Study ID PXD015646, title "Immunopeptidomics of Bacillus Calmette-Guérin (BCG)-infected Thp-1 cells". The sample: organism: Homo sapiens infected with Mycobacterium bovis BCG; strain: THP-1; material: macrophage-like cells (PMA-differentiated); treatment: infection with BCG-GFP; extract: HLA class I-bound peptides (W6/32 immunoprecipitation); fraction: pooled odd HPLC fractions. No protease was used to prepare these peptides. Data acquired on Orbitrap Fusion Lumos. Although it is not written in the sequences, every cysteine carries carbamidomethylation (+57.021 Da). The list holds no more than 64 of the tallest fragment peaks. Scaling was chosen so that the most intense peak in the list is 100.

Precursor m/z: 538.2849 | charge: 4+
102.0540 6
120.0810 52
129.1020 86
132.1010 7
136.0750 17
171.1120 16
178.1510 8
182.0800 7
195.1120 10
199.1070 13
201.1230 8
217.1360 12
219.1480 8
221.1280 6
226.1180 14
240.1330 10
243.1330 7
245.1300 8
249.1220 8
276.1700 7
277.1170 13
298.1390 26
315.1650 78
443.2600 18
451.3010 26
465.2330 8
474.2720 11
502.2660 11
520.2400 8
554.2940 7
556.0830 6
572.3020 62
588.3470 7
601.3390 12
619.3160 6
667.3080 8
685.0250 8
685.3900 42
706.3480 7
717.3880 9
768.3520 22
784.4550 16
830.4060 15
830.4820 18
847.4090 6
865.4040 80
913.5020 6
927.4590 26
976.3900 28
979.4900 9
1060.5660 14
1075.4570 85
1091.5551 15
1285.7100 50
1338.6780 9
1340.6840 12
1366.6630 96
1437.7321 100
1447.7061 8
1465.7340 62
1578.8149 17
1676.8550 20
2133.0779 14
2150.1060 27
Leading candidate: PTFKFEDPKFEVIEKPQA (confidence 0.99)
Monoisotopic mass: 2149.1096 Da
Matched intensity: 65%
Backbone bonds with an ion: 11 of 17
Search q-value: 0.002
Measured neutral mass: 2149.110 Da
Order not fixed by the main ion series: F3-K4, F5-D7, P8-K9, P16-A18
Fragment matches:
ion	m/z
a12	1437.7321
b11	1366.6630
b7	865.4040
y3	315.1650
b12	1465.7340
y5	572.3020
Imm-F	120.0810
y11	1285.7100
y6	685.3900
precursor	2150.1060
y3-NH3	298.1390
y14	1676.8550
y4	443.2600
b13	1578.8149
y7	784.4550
a2	171.1120
y14-NH3 2+	830.4060
PQ internal	226.1180
y9	1060.5660
FE internal	277.1170
b2	199.1070
b4	474.2720
PKFE internal	502.2660
a11	1338.6780
b12-H2O	1447.7061
TF internal	249.1220
KFED internal	520.2400
y17 3+	685.0250
IE internal	243.1330
FK internal	276.1700
y5-H2O	554.2940
y8	913.5020
TF-CO internal	221.1280
b10 2+	619.3160
Imm-E	102.0540